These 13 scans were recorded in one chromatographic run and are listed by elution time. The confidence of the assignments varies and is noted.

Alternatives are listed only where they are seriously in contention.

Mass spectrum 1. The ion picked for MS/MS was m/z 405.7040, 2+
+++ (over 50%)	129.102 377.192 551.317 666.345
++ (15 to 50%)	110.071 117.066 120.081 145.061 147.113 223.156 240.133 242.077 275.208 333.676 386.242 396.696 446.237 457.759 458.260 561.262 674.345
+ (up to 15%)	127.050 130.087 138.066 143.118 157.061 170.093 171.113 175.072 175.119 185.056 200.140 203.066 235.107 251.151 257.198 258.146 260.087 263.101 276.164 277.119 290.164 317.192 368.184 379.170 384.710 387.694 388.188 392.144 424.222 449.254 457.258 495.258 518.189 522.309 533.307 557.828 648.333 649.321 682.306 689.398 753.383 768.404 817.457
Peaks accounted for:
147.113: y1
275.208: y2
551.317: y4
276.164: y4++
666.345: y5
333.676: y5++
753.383: y6
377.192: y6++
145.061: b2
260.087: b3
129.102: y1-H2O
130.087: y1-NH3
257.198: y2-H2O
386.242: y3-H2O
533.307: y4-H2O
648.333: y5-H2O
649.321: y5-NH3
368.184: y6-H2O++
127.050: b2-H2O
242.077: b3-H2O
518.189: b5-H2O
117.066: a2
396.696: p-H2O++
175.072: internal-SD-CO
185.056: internal-SD-H2O
203.066: internal-SD
235.107: internal-DF-CO
240.133: internal-EK-H2O
258.146: internal-EK
263.101: internal-DF
277.119: internal-FE
392.144: internal-DFE
120.081: imm(F)
Peptide: GSDFEKK
Posterior probability: 0.99
Precursor mass error: +1.9 ppm
Cleavages seen: 5 of 6
From protein: Glycoside hydrolase family 31 (Amuc_1008, B2UQU9)
Residues whose order the peaks leave open: F4-E5

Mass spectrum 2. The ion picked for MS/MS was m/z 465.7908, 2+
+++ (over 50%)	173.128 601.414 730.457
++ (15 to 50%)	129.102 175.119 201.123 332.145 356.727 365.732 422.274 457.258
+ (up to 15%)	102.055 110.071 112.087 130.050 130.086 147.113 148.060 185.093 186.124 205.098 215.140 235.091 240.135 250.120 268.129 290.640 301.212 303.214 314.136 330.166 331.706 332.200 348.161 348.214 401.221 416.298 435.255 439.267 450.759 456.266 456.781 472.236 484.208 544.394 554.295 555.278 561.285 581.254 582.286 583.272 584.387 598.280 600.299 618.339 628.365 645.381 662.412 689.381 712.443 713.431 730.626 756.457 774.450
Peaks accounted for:
175.119: y1
303.214: y2
416.298: y3
544.394: y4
601.414: y5
301.212: y5++
730.457: y6
365.732: y6++
422.274: y7++
201.123: b2
330.166: b3
628.365: b6
756.457: b7
584.387: y5-NH3
712.443: y6-H2O
713.431: y6-NH3
356.727: y6-H2O++
173.128: a2
456.781: p-H2O++
186.124: internal-GK
102.055: imm(E)
112.087: imm(R-NH3)
Peptide: SLEGKLKR
Posterior probability: 0.99
Precursor mass error: +1.3 ppm
Cleavages seen: 7 of 7
From protein: Glycosyl hydrolase (Amuc_1120, B2UR61)
Residues whose order the peaks leave open: none

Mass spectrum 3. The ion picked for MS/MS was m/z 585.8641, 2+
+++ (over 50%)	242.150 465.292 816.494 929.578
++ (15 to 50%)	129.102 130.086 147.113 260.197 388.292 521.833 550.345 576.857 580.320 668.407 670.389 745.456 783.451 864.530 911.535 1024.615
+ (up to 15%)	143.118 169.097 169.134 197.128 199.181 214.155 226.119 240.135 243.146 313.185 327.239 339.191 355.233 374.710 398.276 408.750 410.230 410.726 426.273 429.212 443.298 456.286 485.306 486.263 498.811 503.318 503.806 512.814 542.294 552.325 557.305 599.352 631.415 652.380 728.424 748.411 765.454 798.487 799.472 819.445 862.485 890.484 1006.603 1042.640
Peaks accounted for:
147.113: y1
260.197: y2
388.292: y3
503.318: y4
631.415: y5
745.456: y6
816.494: y7
408.750: y7++
929.578: y8
465.292: y8++
521.833: y9++
550.345: y10++
242.150: b3
355.233: b4
426.273: b5
668.407: b7
911.535: b9
1024.615: b10
512.814: b10++
129.102: y1-H2O
130.086: y1-NH3
485.306: y4-H2O
728.424: y6-NH3
798.487: y7-H2O
799.472: y7-NH3
456.286: y8-H2O++
1006.603: b10-H2O
503.806: b10-H2O++
214.155: a3
327.239: a4
398.276: a5
576.857: p-H2O++
243.146: internal-NK
429.212: internal-ANKD
Peptide: AGILANKDKIK
Posterior probability: 0.99
Precursor mass error: +0.4 ppm
Cleavages seen: 10 of 10
From protein: Thioredoxin domain (Amuc_0147, B2ULU7)
Residues whose order the peaks leave open: none
Likely also present: RAPSPAPAAAPVPQPAKK/3 at m/z 585.34, with y4 443.298, b6 580.320, b8 748.411, b9 819.445, y8 864.530, b10 890.484

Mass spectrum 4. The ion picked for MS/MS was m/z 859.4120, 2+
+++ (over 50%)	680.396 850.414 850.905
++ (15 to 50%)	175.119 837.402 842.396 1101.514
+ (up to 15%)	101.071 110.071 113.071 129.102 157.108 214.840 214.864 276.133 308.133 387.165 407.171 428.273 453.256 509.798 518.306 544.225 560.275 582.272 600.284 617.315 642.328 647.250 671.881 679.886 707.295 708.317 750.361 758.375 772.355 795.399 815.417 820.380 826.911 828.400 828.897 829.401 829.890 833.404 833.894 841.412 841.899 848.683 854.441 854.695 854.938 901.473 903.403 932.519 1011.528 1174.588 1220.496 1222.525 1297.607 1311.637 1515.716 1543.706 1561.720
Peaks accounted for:
175.119: y1
407.171: y3
544.225: y4
707.295: y5
903.403: y7
1101.514: y9
795.399: y13++
276.133: b2
617.315: b5
815.417: b7
1011.528: b9
1174.588: b10
1311.637: b11
1543.706: b13
772.355: b13++
157.108: y1-H2O
1297.607: y11-NH3
387.165: b3-NH3
600.284: b5-NH3
101.071: a1
1515.716: a13
850.414: p-H2O++
850.905: p-NH3++
110.071: imm(H)
Peptide: QFQGRPTPVYHCER
Posterior probability: 0.90
Precursor mass error: -3.5 ppm
Cleavages seen: 8 of 13
From protein: Tryptophan synthase beta chain (trpB, B2UM74)
Residues whose order the peaks leave open: Q3-R5, P6-T7, P8-V9, C12-E13

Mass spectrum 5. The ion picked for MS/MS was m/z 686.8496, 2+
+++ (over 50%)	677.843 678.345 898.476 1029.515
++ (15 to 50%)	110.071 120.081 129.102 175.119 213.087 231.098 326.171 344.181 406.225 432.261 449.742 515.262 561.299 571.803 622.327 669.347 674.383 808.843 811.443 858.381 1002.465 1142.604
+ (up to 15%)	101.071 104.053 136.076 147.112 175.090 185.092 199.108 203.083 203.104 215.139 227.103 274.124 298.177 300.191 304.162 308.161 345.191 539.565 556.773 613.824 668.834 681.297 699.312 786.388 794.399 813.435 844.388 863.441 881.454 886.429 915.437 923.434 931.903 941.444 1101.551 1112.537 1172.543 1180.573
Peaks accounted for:
175.119: y1
304.162: y2
432.261: y3
561.299: y4
674.383: y5
811.443: y6
406.225: y6++
898.476: y7
449.742: y7++
1029.515: y8
515.262: y8++
1142.604: y9
571.803: y9++
622.327: y10++
231.098: b2
344.181: b3
699.312: b6
941.444: b8
881.454: y7-NH3
213.087: b2-H2O
326.171: b3-H2O
681.297: b6-H2O
923.434: b8-H2O
1180.573: b10-H2O
203.104: a2
677.843: p-H2O++
215.139: internal-TI
104.053: imm(M)
110.071: imm(H)
678.345: p-H2O++ M+1
Peptide: ETIMSHLEKER
Posterior probability: 0.99
Precursor mass error: +2.2 ppm
Cleavages seen: 10 of 10
From protein: Type III restriction protein res subunit (Amuc_1522, B2ULF6)
Residues whose order the peaks leave open: none
Likely also present: AMAVSETAWGSHK/2 at m/z 687.83, with y1 147.112, b3 274.124, y7 786.388, y8 915.437, y9 1002.465

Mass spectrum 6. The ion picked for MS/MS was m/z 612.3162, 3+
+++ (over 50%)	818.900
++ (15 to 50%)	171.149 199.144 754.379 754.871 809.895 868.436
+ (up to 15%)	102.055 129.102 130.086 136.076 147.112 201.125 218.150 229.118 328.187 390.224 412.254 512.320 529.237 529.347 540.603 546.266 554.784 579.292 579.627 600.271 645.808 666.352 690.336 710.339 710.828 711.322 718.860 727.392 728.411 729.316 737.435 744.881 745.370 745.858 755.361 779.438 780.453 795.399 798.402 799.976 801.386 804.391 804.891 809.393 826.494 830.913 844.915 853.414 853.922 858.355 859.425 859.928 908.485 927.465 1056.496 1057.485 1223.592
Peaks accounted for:
147.112: y1
218.150: y2
666.352: y5
779.438: y6
390.224: y6++
908.485: y7
554.784: y9++
1223.592: y10
718.860: y12++
754.379: y13++
818.900: y14++
546.266: y14+++
868.436: y15++
579.292: y15+++
199.144: b2
328.187: b3
1056.496: b10
744.881: b13++
809.393: b14++
844.915: b15++
129.102: y1-H2O
130.086: y1-NH3
201.125: y2-NH3
745.370: y13-H2O++
745.858: y13-NH3++
809.895: y14-H2O++
859.425: y15-H2O++
859.928: y15-NH3++
171.149: a2
229.118: internal-VE
102.055: imm(E)
136.076: imm(Y)
579.627: y15+++ M+1
Peptide: VVEAGRDAEELYREAK
Posterior probability: 0.99
Precursor mass error: +2.5 ppm
Cleavages seen: 12 of 15
From protein: Transcription antitermination protein NusB (nusB, B2UNF0)
Residues whose order the peaks leave open: G5-R6, A8-E9, Y12-R13

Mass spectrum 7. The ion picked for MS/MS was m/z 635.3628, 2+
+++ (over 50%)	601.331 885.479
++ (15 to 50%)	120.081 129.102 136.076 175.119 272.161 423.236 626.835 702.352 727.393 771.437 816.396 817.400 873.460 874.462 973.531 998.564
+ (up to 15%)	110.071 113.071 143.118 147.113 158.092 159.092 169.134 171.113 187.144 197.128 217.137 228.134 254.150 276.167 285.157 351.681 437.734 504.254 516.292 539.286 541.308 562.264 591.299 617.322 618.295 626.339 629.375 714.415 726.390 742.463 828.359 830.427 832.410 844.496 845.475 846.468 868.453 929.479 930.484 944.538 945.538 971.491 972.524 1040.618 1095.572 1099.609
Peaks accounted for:
175.119: y1
276.167: y2
601.331: y5
714.415: y6
771.437: y7
885.479: y8
998.564: y9
1099.609: y10
171.113: b2
272.161: b3
158.092: y1-NH3
868.453: y8-NH3
541.308: y10-H2O++
254.150: b3-H2O
539.286: b6-NH3
143.118: a2
285.157: internal-LNG
Peptide: VATLNGIPVETR
Posterior probability: 0.99
Precursor mass error: +1.7 ppm
Cleavages seen: 8 of 11
From protein: Transketolase (Amuc_0530, B2UNZ8)
Residues whose order the peaks leave open: V1-A2, P8-E10
Likely also present: VGRIDGQFVINPTNSQR/3 at m/z 634.33, with y4 504.254, y6 702.352, b7 726.390, y7 816.396, b8 873.460, y8 929.479, b9 972.524

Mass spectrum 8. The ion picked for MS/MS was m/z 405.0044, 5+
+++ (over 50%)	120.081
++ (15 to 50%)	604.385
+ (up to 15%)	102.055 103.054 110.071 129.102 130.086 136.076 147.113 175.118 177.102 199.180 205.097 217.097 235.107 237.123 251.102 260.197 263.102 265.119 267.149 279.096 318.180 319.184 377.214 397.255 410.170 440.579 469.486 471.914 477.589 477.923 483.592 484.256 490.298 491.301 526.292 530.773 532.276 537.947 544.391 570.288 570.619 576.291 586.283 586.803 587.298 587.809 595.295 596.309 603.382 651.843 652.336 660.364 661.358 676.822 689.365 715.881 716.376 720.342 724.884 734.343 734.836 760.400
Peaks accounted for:
147.113: y1
260.197: y2
397.255: y3
689.365: y5
760.400: y6
660.364: y10++
440.579: y10+++
724.884: y11++
483.592: y11+++
537.947: y12+++
576.291: y13+++
410.170: b3
129.102: y1-H2O
130.086: y1-NH3
715.881: y11-H2O++
716.376: y11-NH3++
267.149: a2
235.107: internal-AY
251.102: internal-DY-CO
263.102: internal-FD
279.096: internal-DY
102.055: imm(E)
110.071: imm(H)
120.081: imm(F)
136.076: imm(Y)
Peptide: FFDYEFRKQAYEHLK
Posterior probability: 0.99
Precursor mass error: +0.7 ppm
Cleavages seen: 9 of 14
From protein: 6-phosphofructokinase (Amuc_0210, B2UMA5)
Residues whose order the peaks leave open: F6-Q9, Y11-E12
Likely also present: GFLLTTR/2 at m/z 404.24, with y1 175.118, b2 205.097, b3 318.180, y3 377.214, y4 490.298, y5 603.382

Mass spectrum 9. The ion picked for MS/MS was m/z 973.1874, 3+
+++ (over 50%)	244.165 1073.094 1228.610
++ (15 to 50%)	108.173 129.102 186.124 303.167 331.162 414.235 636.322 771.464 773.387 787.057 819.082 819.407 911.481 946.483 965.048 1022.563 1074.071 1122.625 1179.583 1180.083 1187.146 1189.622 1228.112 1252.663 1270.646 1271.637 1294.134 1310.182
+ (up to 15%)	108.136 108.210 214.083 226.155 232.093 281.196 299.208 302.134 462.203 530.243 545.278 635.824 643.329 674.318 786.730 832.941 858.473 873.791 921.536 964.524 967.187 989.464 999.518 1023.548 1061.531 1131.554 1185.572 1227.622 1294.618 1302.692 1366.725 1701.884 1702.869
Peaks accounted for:
771.464: y13++
921.536: y16++
965.048: y17++
1022.563: y18++
1073.094: y19++
1122.625: y20++
1187.146: y21++
1252.663: y22++
1310.182: y23++
873.791: y23+++
1366.725: y24++
911.481: y24+++
186.124: b2
299.208: b3
414.235: b4
545.278: b5
674.318: b6
773.387: b7
989.464: b9
281.196: b3-H2O
530.243: b10-NH3++
967.187: p-H2O+++
Peptide: GKIDMEVTDSGKDLLIIREVPYGVNR
Posterior probability: 0.90
Precursor mass error: +0.8 ppm
Cleavages seen: 10 of 25
From protein: DNA topoisomerase (ATP-hydrolyzing) (Amuc_1286, B2URM6)
Residues whose order the peaks leave open: G1-K2, G11-D13, L14-R26

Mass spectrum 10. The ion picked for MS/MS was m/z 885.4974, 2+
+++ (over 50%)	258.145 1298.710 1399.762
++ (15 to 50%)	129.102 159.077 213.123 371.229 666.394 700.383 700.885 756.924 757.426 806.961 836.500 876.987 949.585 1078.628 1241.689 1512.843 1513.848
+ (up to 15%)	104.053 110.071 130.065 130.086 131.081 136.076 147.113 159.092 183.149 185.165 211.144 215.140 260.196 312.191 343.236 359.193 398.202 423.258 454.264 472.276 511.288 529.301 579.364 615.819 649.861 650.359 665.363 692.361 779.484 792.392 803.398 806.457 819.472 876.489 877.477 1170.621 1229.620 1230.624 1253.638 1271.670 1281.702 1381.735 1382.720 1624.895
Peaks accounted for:
147.113: y1
260.196: y2
423.258: y3
579.364: y4
666.394: y5
779.484: y6
836.500: y7
949.585: y8
1078.628: y9
1241.689: y10
1298.710: y11
649.861: y11++
1399.762: y12
700.383: y12++
1512.843: y13
756.924: y13++
806.457: y14++
159.077: b2
258.145: b3
371.229: b4
472.276: b5
529.301: b6
692.361: b7
129.102: y1-H2O
130.086: y1-NH3
819.472: y7-NH3
454.264: b5-H2O
511.288: b6-H2O
803.398: b8-H2O
665.363: b13-H2O++
131.081: a2
343.236: a4
876.489: p-H2O++
876.987: p-NH3++
215.140: internal-LT
136.076: imm(Y)
650.359: y11++ M+1
700.885: y12++ M+1
757.426: y13++ M+1
806.961: y14++ M+1
1513.848: y13 M+1
Peptide: SAVLTGYELGLSRYLK
Posterior probability: 0.99
Precursor mass error: +4.5 ppm
Cleavages seen: 14 of 15
From protein: Alpha-glucan phosphorylase (Amuc_0235, B2UMC9)
Residues whose order the peaks leave open: S1-A2

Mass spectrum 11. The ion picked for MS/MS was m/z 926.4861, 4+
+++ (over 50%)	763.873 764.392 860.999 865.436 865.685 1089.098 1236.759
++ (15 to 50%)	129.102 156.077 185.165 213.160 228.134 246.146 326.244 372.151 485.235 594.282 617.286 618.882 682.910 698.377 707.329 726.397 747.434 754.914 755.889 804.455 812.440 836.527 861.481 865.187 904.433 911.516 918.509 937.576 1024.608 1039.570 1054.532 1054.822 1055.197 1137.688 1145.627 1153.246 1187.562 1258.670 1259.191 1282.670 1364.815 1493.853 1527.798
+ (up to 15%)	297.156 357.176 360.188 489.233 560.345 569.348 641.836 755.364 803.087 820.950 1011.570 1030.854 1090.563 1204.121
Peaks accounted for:
156.077: y1
1089.098: y18++
726.397: y18+++
1145.627: y19++
1258.670: y21++
1187.562: b10
594.282: b10++
707.329: b12++
763.873: b13++
1527.798: y26-H2O++
755.364: b13-NH3++
357.176: internal-QLD
Peptide: KTTHYGHFTNPELPWEQLDETRLASLKQLLH
Posterior probability: 0.60
Likely also present: LVLPDKAVTSLVQENIN/2 at m/z 927.03, with b2 213.160, y2 246.146, b3 326.244, y3 360.188, y4 489.233, y5 617.286, b8 836.527, b9 937.576, b10 1024.608, b11 1137.688, b12 1236.759, b13 1364.815, b14 1493.853

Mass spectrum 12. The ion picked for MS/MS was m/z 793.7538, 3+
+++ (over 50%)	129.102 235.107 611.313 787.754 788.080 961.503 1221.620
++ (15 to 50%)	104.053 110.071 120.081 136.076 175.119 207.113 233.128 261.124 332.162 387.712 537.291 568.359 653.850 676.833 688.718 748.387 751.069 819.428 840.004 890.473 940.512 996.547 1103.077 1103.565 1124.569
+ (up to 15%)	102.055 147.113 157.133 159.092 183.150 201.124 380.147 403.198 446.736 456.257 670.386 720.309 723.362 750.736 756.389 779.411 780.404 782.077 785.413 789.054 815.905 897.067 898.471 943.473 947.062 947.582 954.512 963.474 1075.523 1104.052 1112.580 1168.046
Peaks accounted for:
175.119: y1
387.712: y6++
537.291: y9++
954.512: y17++
688.718: y18+++
750.736: y20+++
446.736: b8++
653.850: b12++
1103.077: b20++
943.473: y8-NH3
102.055: a1
787.754: p-H2O+++
788.080: p-NH3+++
456.257: internal-ADRI
110.071: imm(H)
751.069: y20+++ M+1
Peptide: EADRIVHALTAELGELRNSER
Posterior probability: 0.90
Precursor mass error: +3.9 ppm
Cleavages seen: 7 of 20
From protein: Prepilin-type N-terminal cleavage/methylation domain-containing protein (Amuc_1524, B2ULF8)
Residues whose order the peaks leave open: A2-D3, I5-A8, L9-E12, L13-E15, L16-E20

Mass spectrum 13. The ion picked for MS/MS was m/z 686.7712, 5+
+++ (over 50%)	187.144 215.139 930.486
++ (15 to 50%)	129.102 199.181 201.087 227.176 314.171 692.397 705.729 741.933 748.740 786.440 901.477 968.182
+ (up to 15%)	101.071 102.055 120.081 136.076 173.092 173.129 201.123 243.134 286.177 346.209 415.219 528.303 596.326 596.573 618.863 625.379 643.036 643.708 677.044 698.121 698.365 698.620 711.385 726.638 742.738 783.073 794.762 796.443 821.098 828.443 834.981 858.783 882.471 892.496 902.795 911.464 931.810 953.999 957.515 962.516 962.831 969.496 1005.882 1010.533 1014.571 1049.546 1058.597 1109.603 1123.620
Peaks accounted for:
625.379: y6
618.863: y12++
692.397: y13++
741.933: y14++
834.981: y16++
892.496: y17++
821.098: y22+++
858.783: y23+++
882.471: y24+++
901.477: y25+++
930.486: y26+++
968.182: y27+++
1005.882: y28+++
215.139: b2
286.177: b3
415.219: b4
528.303: b5
902.795: b25+++
129.102: y1-H2O
201.123: y2-NH3
187.144: a2
173.092: internal-AE-CO
199.181: internal-IL-CO
201.087: internal-AE
227.176: internal-IL
243.134: internal-EI
314.171: internal-LAE
102.055: imm(E)
120.081: imm(F)
136.076: imm(Y)
Peptide: TLAEILSGAIDRNYEDSVVFGREGLVGPRPAK
Posterior probability: 0.99
Precursor mass error: +4.2 ppm
Cleavages seen: 16 of 31
From protein: 4-hydroxy-tetrahydrodipicolinate reductase (dapB, B2UMF1)
Residues whose order the peaks leave open: T1-L2, D11-E15, S17-V18, G21-L25, G27-K32

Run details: Source organism: Akkermansia muciniphila ATCC BAA-835. Experimental condition: strain: MucT (ATCC BAA-835); material: cells; medium: basal medium; treatment: vehicle control; time: 12 h. The protease used was trypsin. Fragmentation by HCD; spectra measured on Orbitrap Exploris 480.